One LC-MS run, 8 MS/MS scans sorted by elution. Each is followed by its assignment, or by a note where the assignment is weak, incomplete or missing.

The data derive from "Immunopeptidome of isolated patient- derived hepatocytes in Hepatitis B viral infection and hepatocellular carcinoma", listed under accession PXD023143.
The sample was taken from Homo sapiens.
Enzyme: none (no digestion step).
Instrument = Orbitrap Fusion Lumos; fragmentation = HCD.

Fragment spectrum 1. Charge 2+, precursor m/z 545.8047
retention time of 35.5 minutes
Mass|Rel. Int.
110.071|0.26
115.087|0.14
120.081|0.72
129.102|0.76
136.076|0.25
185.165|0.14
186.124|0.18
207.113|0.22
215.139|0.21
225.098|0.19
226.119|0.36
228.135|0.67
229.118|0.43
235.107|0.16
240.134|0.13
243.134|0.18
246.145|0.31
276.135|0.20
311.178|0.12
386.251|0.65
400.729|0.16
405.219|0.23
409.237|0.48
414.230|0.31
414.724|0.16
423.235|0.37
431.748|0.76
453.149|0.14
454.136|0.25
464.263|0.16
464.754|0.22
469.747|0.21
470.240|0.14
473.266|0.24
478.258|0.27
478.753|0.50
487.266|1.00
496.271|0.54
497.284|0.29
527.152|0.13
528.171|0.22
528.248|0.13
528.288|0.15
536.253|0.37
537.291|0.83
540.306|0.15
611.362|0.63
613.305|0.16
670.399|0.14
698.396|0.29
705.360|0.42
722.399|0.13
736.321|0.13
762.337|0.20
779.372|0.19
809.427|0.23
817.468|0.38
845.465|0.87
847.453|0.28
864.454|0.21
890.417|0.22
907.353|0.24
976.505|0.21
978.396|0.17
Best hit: RTKPQSFQV - 80%
Peak assignments: 120.08 [imm. F]; 228.14 [y2-H2O]; 229.12 [y2-NH3]; 246.15 [y2]; 386.25 [b3]; 414.23 [b7-H2O^2]; 414.72 [b7-NH3^2]; 423.24 [b7^2]; 478.26 [b8-H2O^2]; 478.75 [b8-NH3^2]; 487.27 [b8^2]; 537.29 [p-NH3^2]; 611.36 [b5]; 670.40 [a6]; 698.40 [b6]; 705.36 [y6]; 817.47 [a7]; 845.47 [b7]

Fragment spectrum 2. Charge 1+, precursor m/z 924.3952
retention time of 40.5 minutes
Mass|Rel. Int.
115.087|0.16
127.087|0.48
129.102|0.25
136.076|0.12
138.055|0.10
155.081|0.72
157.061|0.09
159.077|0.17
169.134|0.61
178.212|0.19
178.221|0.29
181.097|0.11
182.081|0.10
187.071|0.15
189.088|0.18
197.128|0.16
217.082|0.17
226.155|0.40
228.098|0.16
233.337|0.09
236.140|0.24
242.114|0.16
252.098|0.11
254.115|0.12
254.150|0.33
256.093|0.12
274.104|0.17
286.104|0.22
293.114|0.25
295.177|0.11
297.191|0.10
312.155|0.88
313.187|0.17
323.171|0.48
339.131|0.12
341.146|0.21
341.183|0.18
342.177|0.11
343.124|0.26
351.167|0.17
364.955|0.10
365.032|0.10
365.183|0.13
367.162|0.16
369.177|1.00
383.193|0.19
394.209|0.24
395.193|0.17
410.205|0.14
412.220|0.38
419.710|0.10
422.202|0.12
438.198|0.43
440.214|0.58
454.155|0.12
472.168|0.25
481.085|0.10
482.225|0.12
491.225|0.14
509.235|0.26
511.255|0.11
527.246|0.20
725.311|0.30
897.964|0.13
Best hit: GPVDASSEY - 95%
PTMs: none
Error: +0.7 ppm
Intensity explained: 47%
Backbone bonds with an ion: 6 of 8
Peak assignments: 127.09 [a2]; 136.08 [imm. Y]; 155.08 [b2]; 182.08 [y1]; 226.16 [a3]; 254.15 [b3]; 256.09 [internal-DAS-H2O]; 274.10 [internal-DAS]; 293.11 [y2-H2O]; 312.16 [internal-PVD]; 341.18 [a4]; 351.17 [b4-H2O]; 369.18 [b4]; 383.19 [internal-PVDA]; 412.22 [a5]; 422.20 [b5-H2O]; 440.21 [b5]; 509.24 [b6-H2O]; 527.25 [b6]; 725.31 [b8-H2O]

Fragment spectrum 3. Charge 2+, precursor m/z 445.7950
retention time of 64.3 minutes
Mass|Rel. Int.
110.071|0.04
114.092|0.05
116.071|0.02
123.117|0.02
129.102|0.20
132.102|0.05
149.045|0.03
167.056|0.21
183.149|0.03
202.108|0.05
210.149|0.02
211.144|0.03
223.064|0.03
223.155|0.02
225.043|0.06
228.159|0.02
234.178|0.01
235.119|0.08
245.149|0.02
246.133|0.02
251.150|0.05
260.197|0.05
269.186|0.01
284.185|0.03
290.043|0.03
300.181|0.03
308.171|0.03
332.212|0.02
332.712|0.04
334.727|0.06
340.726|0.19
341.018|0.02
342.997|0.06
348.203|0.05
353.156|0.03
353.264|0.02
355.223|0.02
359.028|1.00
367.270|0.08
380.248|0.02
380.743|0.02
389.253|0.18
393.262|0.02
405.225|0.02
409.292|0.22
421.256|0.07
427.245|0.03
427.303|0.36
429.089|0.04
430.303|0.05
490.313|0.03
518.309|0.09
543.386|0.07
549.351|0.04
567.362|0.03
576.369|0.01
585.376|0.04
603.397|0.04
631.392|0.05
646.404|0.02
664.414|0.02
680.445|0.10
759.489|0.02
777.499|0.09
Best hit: LPHLGLKL - 98%
PTMs: none
Error: +0.6 ppm
Intensity explained: 31%
Backbone bonds with an ion: 7 of 7
Peak assignments: 110.07 [imm. H]; 114.09 [y1-H2O]; 132.10 [y1]; 183.15 [a2]; 211.14 [b2]; 260.20 [y2]; 308.17 [internal-HLG]; 332.21 [y6-NH3^2]; 340.73 [y6^2]; 348.20 [b3]; 380.25 [b7^2]; 380.74 [y7-NH3^2]; 389.25 [y7^2]; 405.23 [internal-PHLG]; 421.26 [internal-HLGL]; 430.30 [y4]; 490.31 [a5]; 518.31 [b5]; 543.39 [y5]; 603.40 [a6]; 631.39 [b6]; 646.40 [internal-PHLGLK]; 680.45 [y6]; 759.49 [b7]; 777.50 [y7]

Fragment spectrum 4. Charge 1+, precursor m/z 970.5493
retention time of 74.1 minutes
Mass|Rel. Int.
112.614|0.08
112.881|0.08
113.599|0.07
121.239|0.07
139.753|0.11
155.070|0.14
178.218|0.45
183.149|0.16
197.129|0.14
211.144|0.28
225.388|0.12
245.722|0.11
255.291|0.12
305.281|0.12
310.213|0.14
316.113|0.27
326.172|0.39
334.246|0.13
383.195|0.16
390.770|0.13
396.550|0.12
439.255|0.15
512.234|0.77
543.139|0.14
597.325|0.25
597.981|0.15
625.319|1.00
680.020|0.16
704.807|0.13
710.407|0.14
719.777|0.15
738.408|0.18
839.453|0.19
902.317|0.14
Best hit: IPVEGEITI - 90%
PTMs: none
Error: +3.9 ppm
Intensity explained: 59%
Backbone bonds with an ion: 6 of 8
Peak assignments: 183.15 [a2]; 211.14 [b2]; 310.21 [b3]; 316.11 [internal-EGE]; 326.17 [internal-PVE]; 383.20 [internal-PVEG]; 439.26 [b4]; 512.23 [internal-PVEGE]; 597.33 [a6]; 625.32 [b6]; 710.41 [a7]; 738.41 [b7]; 839.45 [b8]

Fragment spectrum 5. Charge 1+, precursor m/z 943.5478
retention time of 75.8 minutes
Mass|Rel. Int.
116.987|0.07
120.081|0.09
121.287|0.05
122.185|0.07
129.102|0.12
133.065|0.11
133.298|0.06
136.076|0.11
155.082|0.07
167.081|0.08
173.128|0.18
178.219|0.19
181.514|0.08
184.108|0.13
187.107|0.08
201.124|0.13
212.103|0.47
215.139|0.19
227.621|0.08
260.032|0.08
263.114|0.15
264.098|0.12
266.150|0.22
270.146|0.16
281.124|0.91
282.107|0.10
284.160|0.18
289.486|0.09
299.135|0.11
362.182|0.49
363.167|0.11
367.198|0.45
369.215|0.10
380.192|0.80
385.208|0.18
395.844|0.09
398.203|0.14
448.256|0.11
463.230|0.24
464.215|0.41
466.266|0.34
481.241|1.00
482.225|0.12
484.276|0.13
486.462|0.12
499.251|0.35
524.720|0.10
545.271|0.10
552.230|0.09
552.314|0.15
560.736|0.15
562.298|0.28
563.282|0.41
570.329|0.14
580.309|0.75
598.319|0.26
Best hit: NPSVTVITI - 95%
PTMs: none
Error: +2.0 ppm
Intensity explained: 42%
Backbone bonds with an ion: 5 of 8
Peak assignments: 184.11 [a2]; 212.10 [b2]; 215.14 [y2-H2O]; 266.15 [internal-PSV-H2O]; 284.16 [internal-PSV]; 299.14 [b3]; 380.19 [b4-H2O]; 385.21 [internal-PSVT]; 398.20 [b4]; 481.24 [b5-H2O]; 482.23 [b5-NH3]; 484.28 [internal-PSVTV]; 499.25 [b5]; 580.31 [b6-H2O]; 598.32 [b6]

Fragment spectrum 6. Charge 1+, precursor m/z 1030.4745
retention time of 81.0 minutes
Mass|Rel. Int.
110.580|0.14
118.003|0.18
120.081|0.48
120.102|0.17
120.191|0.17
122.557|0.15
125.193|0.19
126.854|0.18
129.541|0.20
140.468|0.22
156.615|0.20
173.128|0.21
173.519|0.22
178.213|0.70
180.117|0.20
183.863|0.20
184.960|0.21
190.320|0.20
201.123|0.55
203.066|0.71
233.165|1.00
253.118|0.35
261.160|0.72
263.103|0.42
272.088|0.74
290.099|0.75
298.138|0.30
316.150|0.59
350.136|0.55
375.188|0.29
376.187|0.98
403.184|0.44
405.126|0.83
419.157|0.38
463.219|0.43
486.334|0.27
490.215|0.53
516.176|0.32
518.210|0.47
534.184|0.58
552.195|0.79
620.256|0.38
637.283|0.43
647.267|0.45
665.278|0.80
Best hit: IFDSSDLSF - 90%
PTMs: none
Error: +1.7 ppm
Intensity explained: 51%
Backbone bonds with an ion: 5 of 8
Peak assignments: 120.08 [imm. F]; 233.17 [a2]; 253.12 [y2]; 261.16 [b2]; 272.09 [internal-DSS-H2O]; 290.10 [internal-DSS]; 298.14 [internal-SDL-H2O]; 316.15 [internal-SDL]; 350.14 [internal-FDS]; 376.19 [b3]; 403.18 [internal-SSDL]; 405.13 [internal-DSSD]; 463.22 [b4]; 637.28 [y6-H2O]; 647.27 [b6-H2O]; 665.28 [b6]

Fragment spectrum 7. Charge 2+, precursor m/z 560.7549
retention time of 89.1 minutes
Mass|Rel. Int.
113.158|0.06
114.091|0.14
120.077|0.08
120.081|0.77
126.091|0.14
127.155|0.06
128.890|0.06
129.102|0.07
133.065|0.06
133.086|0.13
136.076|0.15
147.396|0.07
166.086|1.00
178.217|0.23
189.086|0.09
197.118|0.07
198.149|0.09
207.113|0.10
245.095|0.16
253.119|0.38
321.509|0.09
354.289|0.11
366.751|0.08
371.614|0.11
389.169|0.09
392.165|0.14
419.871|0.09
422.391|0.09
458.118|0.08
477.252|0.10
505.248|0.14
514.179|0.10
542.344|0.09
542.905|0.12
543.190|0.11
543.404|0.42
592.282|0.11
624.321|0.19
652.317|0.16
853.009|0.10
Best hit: FPM[Oxidation]FISESF - 80%
Peak assignments: 120.08 [imm. F]; 166.09 [y1]; 253.12 [y2]; 392.17 [b3]; 505.25 [internal-PM[Oxidation]FI]; 592.28 [internal-PM[Oxidation]FIS]; 624.32 [a5]; 652.32 [b5]

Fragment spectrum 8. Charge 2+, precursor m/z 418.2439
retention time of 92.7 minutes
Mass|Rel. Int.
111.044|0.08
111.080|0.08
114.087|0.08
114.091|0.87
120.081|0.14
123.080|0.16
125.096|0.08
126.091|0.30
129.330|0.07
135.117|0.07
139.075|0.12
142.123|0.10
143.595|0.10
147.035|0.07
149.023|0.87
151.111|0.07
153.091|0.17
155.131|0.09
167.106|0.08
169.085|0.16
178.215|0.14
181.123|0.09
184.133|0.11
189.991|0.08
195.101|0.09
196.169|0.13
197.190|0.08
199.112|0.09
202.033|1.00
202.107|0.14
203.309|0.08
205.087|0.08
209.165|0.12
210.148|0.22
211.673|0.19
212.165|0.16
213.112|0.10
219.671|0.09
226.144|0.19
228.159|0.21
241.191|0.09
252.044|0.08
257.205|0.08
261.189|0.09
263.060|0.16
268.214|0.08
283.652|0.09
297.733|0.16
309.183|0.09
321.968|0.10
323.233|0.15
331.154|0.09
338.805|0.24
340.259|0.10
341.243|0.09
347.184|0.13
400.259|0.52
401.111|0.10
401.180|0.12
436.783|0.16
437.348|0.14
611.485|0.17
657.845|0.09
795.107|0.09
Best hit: unidentified